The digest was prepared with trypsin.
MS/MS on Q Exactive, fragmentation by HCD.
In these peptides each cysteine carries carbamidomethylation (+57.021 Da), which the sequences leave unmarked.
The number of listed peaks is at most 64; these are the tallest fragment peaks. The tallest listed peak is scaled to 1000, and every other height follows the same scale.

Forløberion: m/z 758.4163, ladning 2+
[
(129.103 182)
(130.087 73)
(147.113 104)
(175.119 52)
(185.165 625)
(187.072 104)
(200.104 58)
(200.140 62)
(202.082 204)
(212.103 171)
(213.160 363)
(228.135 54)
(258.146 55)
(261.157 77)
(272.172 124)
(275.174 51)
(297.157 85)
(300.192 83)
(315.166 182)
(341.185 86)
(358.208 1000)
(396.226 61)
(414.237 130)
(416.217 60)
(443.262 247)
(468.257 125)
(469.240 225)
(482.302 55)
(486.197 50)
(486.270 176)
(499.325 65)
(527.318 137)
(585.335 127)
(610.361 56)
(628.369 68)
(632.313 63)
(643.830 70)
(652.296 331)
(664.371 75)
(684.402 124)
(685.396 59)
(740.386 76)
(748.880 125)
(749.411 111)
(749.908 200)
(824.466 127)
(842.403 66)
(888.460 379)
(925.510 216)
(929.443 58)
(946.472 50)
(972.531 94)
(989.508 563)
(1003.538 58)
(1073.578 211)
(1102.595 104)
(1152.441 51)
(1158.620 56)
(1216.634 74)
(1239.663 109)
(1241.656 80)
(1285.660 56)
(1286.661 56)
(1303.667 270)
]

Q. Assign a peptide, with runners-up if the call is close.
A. LVSNLTGM(ox)VVQPNK
Confidence: 99%

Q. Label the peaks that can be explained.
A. 147.113 [y1], 261.157 [y2], 358.208 [y3], 486.270 [y4], 585.335 [y5], 684.402 [y6], 888.460 [y8], 989.508 [y9], 1102.595 [y10], 1216.634 [y11], 1303.667 [y12], 213.160 [b2], 300.192 [b3], 414.237 [b4], 527.318 [b5], 628.369 [b6], 685.396 [b7], 1158.620 [b11], 129.103 [y1-H2O], 130.087 [y1-NH3], 341.185 [y3-NH3], 468.257 [y4-H2O], 469.240 [y4-NH3], 824.466 [y8-CH4SO], 925.510 [y9-CH4SO], 1239.663 [y12-CH4SO], 1285.660 [y12-H2O], 643.830 [y12-NH3++], 396.226 [b4-H2O], 610.361 [b6-H2O], 185.165 [a2], 499.325 [a5], 749.411 [precursor-H2O++], 749.908 [precursor-NH3++], 200.140 [internal-NL-CO], 202.082 [internal-SN], 212.103 [internal-PN], 228.135 [internal-NL], 297.157 [internal-SNL-H2O], 315.166 [internal-SNL], 416.217 [internal-SNLT], 1286.661 [y12-H2O 13C]

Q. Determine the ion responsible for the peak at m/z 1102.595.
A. mz=1102.595; ion=y10; description=the last 10 residues (LTGMVVQPNK), charge 1+

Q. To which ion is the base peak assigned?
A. The signal at m/z 358.208 corresponds to y3, namely the last 3 residues (PNK), charge 1+.

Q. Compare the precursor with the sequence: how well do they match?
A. Calculated m/z: 758.4136; error: +3.5 ppm.

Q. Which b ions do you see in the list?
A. b2, b3, b4, b5, b6, b7 and b11.